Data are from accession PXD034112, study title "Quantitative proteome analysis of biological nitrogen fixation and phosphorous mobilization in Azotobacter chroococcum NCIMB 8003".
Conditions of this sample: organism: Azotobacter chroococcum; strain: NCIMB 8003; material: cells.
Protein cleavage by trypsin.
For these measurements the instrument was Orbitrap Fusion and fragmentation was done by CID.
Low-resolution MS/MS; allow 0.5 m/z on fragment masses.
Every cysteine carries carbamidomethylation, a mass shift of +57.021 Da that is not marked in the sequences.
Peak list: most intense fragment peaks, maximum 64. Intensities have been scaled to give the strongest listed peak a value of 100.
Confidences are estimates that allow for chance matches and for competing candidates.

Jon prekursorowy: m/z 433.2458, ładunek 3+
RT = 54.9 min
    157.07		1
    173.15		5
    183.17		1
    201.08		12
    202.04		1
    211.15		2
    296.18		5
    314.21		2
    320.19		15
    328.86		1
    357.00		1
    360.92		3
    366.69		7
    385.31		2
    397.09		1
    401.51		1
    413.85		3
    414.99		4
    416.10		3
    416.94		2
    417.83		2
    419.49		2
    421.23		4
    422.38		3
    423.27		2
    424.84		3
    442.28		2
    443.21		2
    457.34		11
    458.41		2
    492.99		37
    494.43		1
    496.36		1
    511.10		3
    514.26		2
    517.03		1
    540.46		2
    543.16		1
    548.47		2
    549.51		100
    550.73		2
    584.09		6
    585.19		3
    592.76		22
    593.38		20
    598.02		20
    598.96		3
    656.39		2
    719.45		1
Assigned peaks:
514.26,y4
413.85,y8²⁺
457.34,y9²⁺ +S
492.99,y10²⁺ +A
549.51,y11²⁺ +I
592.76,y12²⁺ +S
201.08,b2 +LS
296.18,b3-H2O
173.15,a2
Candidate peptides:
#1 LSIASGIAAAMHR - confident
Monoisotopic mass: 1296.6972 Da; Precursor error: +14.1 ppm; Matched intensity: 59%; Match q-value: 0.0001; Measured neutral mass: 1296.716 Da